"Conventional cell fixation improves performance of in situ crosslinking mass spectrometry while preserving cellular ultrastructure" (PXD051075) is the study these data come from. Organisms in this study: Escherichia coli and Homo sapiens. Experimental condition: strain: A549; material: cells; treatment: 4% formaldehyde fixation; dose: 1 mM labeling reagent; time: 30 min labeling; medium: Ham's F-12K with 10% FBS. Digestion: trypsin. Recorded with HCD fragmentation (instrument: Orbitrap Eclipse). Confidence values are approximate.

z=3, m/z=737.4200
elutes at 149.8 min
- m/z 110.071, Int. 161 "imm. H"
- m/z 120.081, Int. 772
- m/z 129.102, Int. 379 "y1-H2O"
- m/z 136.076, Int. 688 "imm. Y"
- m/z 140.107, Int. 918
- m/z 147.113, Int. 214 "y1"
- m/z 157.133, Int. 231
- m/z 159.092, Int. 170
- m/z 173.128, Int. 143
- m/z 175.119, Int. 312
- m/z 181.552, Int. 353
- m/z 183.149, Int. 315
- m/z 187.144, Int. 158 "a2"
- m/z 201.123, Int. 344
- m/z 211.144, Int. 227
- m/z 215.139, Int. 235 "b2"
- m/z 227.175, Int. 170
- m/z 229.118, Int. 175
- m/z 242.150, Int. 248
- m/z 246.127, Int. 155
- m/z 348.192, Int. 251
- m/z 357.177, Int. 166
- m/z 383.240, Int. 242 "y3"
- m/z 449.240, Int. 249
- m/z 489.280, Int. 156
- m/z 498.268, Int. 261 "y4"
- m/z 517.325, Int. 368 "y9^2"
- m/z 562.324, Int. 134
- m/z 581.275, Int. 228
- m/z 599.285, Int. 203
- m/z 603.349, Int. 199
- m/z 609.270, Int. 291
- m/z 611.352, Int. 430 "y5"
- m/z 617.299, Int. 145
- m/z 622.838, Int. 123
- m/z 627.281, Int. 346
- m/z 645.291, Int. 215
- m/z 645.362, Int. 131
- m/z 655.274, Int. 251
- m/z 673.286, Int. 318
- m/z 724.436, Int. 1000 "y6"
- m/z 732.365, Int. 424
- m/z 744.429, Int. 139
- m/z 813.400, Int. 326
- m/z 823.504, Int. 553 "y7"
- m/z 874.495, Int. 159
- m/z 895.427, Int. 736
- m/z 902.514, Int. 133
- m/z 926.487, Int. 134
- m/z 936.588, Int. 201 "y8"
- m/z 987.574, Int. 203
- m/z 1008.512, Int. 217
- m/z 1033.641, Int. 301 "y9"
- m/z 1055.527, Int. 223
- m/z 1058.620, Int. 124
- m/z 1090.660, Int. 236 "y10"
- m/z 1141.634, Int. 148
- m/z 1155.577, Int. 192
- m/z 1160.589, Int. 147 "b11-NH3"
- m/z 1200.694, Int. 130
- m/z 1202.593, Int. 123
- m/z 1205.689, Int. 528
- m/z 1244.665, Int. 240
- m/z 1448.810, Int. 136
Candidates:
1) LTYK(cam)TVSGVNGPLVILDHVK, probability 0.40
Observed mass: 2209.238 Da